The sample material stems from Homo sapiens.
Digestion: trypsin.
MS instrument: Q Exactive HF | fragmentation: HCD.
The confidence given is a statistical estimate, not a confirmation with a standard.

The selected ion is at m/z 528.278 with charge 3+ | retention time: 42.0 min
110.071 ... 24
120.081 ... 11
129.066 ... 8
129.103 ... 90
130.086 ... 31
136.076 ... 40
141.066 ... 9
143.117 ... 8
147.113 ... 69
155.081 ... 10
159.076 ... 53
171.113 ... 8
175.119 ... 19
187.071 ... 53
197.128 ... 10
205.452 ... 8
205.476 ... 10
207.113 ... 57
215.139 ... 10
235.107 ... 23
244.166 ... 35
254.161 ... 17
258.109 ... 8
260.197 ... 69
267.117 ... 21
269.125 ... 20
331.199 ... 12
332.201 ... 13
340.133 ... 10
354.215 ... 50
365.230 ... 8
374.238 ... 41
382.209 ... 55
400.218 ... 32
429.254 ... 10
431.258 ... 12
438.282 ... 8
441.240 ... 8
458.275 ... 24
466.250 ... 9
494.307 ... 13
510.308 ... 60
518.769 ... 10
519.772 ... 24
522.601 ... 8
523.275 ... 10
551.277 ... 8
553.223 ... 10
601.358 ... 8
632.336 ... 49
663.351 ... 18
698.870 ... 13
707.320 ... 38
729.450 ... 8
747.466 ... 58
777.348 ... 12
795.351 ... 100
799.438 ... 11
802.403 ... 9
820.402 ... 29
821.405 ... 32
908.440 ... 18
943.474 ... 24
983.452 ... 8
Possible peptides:
1. DAAGLEC(+47.98)KPRPLHK	35%
2. something unlisted	65%
Measured neutral mass: 1581.812 Da
Interpreted peaks:
imm H: 110.071
y1-H2O+: 129.103
y1-NH3+: 130.086
y1+: 147.113
a2+: 159.076
b2+: 187.071
b3+: 258.109
y6++: 374.238
y7++: 438.282
y12+++: 466.250
y4+: 494.307
prec-NH3+++: 522.601
int(PRPLH): 601.358
y11++: 663.351
y12++: 698.870
y6+: 747.466